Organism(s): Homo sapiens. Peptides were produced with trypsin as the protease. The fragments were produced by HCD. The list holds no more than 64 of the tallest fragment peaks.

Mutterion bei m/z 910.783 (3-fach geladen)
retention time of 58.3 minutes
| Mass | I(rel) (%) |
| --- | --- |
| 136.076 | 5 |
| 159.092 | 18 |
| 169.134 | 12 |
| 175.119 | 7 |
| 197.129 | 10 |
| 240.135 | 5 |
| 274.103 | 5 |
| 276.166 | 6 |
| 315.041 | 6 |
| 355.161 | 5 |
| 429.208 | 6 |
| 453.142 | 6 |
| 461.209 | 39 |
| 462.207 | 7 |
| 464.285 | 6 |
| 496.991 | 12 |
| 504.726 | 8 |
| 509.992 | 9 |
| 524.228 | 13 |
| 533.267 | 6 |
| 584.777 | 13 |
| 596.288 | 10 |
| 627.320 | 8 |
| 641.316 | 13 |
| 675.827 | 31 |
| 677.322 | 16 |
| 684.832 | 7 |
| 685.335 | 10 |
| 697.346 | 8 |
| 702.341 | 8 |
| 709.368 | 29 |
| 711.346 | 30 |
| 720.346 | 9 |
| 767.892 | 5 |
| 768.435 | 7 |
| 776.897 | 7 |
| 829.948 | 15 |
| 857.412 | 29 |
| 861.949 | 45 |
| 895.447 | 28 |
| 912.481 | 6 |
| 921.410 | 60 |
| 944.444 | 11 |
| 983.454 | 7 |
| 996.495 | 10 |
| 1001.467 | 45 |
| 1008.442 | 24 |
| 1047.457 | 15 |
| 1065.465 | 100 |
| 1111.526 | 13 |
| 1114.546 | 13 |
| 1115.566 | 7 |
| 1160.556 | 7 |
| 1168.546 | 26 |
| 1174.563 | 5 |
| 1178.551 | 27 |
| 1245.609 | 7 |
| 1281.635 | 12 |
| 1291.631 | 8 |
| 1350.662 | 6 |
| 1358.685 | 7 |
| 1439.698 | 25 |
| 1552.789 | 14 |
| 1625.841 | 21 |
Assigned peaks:
* 1065.465 = y_10
* 921.410 = y_8
* 861.949 = b_15 2+
* 1001.467 = y_10-CH4SO
* 461.209 = y_8 2+
* 675.827 = b_11-H2O 2+
* 711.346 = b_12-H2O 2+
* 709.368 = b_5
* 857.412 = y_8-CH4SO
* 895.447 = b_6
* 1178.551 = y_11
* 1168.546 = b_9
* 1439.698 = b_12
* 1008.442 = y_9
* 159.092 = imm. W
* 677.322 = y_6
* 1047.457 = y_10-H2O
* 1552.789 = b_13
* 1111.526 = b_8
* 641.316 = b_10 2+
* 1114.546 = y_11-CH4SO
* 524.228 = y_10-H2O 2+
* 584.777 = b_9 2+
* 1281.635 = b_10
* 944.444 = y_9-CH4SO
* 996.495 = b_7
* 596.288 = b_4
* 685.335 = b_11 2+ iso1
* 720.346 = b_12 2+
* 504.726 = y_9 2+
* 1291.631 = y_12
* 175.119 = y_1
* 776.897 = b_13 2+
* 684.832 = b_11 2+
* 533.267 = y_4
* 276.166 = y_2
* 429.208 = y_8-CH4SO 2+
* 1350.662 = b_11-H2O
* 136.076 = imm. Y
* 767.892 = b_13-H2O 2+
* 274.103 = int. TDG
ID: REFYLWTDGLSALLGSPM(ox)GSEQTR, 99%
Elemental formula: C120H184N32O39S | Calculated mass: 2729.3119 Da | Explained intensity: 81% | Order not shown by the fragments: R1-Y4, P17-M18, G19-S20, E21-Q22
Probable co-eluting peptide: VPPGLLALDNM(ox)LYFSR [z=2] - b_2 197.129, b_5 464.285, y_9 1174.563, y_11 1358.685, y_14 1625.841